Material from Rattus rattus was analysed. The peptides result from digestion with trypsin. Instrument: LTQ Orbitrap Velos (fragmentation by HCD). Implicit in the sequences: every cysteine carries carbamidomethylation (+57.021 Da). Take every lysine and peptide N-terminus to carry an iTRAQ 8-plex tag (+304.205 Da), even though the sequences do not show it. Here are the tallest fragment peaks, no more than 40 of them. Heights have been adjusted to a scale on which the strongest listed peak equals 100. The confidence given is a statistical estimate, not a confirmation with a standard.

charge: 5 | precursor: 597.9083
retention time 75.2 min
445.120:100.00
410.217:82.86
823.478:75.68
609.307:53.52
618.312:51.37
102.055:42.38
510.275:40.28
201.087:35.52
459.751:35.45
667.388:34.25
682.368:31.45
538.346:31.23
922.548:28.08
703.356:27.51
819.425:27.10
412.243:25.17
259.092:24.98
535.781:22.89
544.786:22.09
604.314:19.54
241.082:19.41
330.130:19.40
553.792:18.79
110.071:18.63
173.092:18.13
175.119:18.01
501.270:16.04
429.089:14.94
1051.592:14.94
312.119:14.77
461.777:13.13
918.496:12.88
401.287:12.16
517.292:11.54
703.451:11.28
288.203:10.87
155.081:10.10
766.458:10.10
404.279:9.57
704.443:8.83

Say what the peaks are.
- 175.119: y1
- 288.203: y2
- 401.287: y3
- 538.346: y4
- 667.388: y5
- 766.458: y6
- 823.478: y7
- 412.243: y7 2+
- 922.548: y8
- 461.777: y8 2+
- 1051.592: y9
- 682.368: b3
- 819.425: b4
- 410.217: b4 2+
- 918.496: b5
- 459.751: b5 2+
- 510.275: b6 2+
- 553.792: b7 2+
- 618.312: b8 2+
- 517.292: y9-H2O 2+
- 501.270: b6-H2O 2+
- 544.786: b7-H2O 2+
- 609.307: b8-H2O 2+
- 173.092: int. AE-CO
- 201.087: int. AE
- 241.082: int. EE-H2O
- 259.092: int. EE
- 312.119: int. AEE-H2O
- 330.130: int. AEE
- 102.055: immonium E
- 110.071: immonium H

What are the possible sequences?
1) TFEHVTSEIGAEEAEEVGVEHLLR - 99%